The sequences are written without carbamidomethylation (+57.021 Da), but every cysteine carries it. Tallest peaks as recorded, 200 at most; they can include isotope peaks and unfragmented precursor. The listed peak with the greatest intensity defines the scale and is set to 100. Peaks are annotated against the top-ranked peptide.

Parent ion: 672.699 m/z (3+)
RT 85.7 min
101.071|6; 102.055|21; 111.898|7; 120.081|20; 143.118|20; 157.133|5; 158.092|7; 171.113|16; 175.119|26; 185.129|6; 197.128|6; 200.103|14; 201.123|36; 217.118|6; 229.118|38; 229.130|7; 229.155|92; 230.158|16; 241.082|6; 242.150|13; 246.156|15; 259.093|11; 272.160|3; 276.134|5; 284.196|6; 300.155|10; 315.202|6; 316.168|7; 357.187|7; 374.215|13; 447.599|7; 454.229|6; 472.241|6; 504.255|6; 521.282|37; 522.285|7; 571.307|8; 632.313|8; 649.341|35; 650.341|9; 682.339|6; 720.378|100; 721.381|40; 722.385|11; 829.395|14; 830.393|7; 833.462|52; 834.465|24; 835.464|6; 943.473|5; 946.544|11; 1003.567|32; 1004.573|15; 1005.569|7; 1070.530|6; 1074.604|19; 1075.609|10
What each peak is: y1 +R at 175.12, y2 +A at 246.16, y3 +Q at 374.22, y4 +F at 521.28, y5 +Q at 649.34, y6 +A at 720.38, y7 +L at 833.46, y8 +L at 946.54, y9 +G at 1003.57, y10 +A at 1074.60, b2 +VE at 229.12, b3 +A at 300.16, b6 +TGI at 571.31, b8 +EE at 829.40, b11 +LAG at 1070.53, y1-NH3 at 158.09, y2-NH3 at 229.13, y3-NH3 at 357.19, y4-NH3 at 504.26, y5-NH3 at 632.31, b7-H2O at 682.34, a2 at 201.12, a3 at 272.16, int GI-CO at 143.12, int LA-CO at 157.13, int GI at 171.11, int LA at 185.13, int AQ at 200.10, int EE-H2O at 241.08, int LAG at 242.15, int EE at 259.09, int QF at 276.13, int GLL at 284.20, Q immonium at 101.07, E immonium at 102.06, F immonium at 120.08, y4 isotope at 522.29, y5 isotope at 650.34, y6 isotope at 721.38, y6 2nd isotope at 722.39, b8 isotope at 830.39, y7 isotope at 834.47, y7 2nd isotope at 835.46, y9 isotope at 1004.57, y9 2nd isotope at 1005.57, y10 isotope at 1075.61
Possible sequences:
  VEATGIEELAGLLAQFQAR (secure)
Modified residues: none
Chemical formula: C89H146N24O29
Matched intensity: 83%
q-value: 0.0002
Measured neutral mass: 2015.075 Da

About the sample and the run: organism=Synechococcus elongatus PCC 7942 = FACHB-805. Proteins were cut into peptides with trypsin. The instrument used was Q Exactive.